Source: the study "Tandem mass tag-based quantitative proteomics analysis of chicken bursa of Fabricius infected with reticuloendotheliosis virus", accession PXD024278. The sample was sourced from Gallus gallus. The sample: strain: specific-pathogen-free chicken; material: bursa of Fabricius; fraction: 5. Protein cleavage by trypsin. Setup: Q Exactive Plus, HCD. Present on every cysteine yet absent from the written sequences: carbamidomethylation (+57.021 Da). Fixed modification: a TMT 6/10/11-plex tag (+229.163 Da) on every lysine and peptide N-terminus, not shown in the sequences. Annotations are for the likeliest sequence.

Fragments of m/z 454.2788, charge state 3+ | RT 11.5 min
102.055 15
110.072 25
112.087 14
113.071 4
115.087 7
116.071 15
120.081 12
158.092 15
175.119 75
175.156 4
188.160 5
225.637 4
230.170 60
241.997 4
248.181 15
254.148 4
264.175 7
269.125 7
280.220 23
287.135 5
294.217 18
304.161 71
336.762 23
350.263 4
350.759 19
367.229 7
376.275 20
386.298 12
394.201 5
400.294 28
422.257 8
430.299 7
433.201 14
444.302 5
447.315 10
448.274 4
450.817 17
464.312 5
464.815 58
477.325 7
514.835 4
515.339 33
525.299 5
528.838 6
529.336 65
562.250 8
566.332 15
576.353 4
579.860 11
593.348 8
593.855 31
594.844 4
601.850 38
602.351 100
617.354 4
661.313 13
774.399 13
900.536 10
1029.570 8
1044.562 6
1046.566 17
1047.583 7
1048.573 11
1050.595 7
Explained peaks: 175.119 [y1], 304.161 [y2], 433.201 [y3], 562.250 [y4], 661.313 [y5], 774.399 [y6], 294.217 [b1++], 350.759 [b2++], 400.294 [b3++], 464.815 [b4++], 529.336 [b5++], 593.855 [b6++], 158.092 [y1-NH3], 287.135 [y2-NH3], 448.274 [precursor-H2O+++], 102.055 [imm E], 112.087 [imm R-NH3], 230.170 [cleaved tag]
Assignment: KIVEEER
Confidence: 99%
Elemental formula: C54[13C]8H107N13[15N]2O18 | Monoisotopic mass: 1359.8128 Da | Precursor error: +1.3 ppm | Matched intensity: 48% | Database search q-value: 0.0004 | Protein: Bromodomain adjacent to zinc finger domain protein 1A (BAZ1A, A0A8V0XR86) | Species: Gallus gallus | Measured neutral mass: 1359.815 Da | Residues whose order the peaks leave open: none